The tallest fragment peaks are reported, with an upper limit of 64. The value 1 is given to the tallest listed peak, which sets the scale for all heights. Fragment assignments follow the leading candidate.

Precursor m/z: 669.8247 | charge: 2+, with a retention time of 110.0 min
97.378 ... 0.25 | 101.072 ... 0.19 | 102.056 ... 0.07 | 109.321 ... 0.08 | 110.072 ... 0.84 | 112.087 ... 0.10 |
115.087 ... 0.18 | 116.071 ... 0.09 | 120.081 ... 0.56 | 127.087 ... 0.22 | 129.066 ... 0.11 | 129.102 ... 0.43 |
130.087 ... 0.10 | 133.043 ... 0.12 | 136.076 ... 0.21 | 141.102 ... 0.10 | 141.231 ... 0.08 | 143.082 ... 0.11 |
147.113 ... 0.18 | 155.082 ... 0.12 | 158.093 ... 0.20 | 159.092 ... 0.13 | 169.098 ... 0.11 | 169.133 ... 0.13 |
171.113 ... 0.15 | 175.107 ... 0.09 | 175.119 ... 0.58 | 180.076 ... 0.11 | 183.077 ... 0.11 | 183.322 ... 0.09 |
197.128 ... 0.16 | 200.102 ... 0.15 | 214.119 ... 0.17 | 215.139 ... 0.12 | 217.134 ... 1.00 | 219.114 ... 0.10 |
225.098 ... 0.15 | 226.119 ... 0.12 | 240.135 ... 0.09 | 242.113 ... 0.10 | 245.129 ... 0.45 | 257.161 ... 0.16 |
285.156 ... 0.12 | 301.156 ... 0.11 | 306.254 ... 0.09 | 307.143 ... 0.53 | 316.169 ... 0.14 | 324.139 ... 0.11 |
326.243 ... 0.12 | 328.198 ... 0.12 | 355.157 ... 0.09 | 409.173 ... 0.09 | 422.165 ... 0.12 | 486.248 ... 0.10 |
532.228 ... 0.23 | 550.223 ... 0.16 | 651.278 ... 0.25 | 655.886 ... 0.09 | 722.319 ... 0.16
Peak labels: 147.113 = y(1), 307.143 = y(2), 422.165 = y(3), 550.223 = y(5), 651.278 = y(6), 722.319 = y(7), 245.129 = b(2), 316.169 = b(3), 129.102 = y(1)-H2O, 130.087 = y(1)-NH3, 532.228 = y(5)-H2O, 217.134 = a(2), 120.081 = immonium F, 133.043 = immonium C(cam)
Likeliest peptide: PFASTLATGADC[Carbamidomethyl]K (99%)
Theoretical neutral mass: 1337.6286 Da
Error: +4.7 ppm
Share of listed intensity explained: 39%
Specificity: one end was not made by the enzyme
Stretches of unproven order: P1-F2, S4-L6, G9-A10

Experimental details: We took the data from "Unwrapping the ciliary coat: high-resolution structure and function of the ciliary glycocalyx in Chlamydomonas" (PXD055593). Biological source: Chlamydomonas reinhardtii. Conditions of this sample: strain: M32; genotype: wild type; material: isolated cilia. The proteins were cleaved with trypsin. MS instrument: Q Exactive HF | fragmentation: HCD.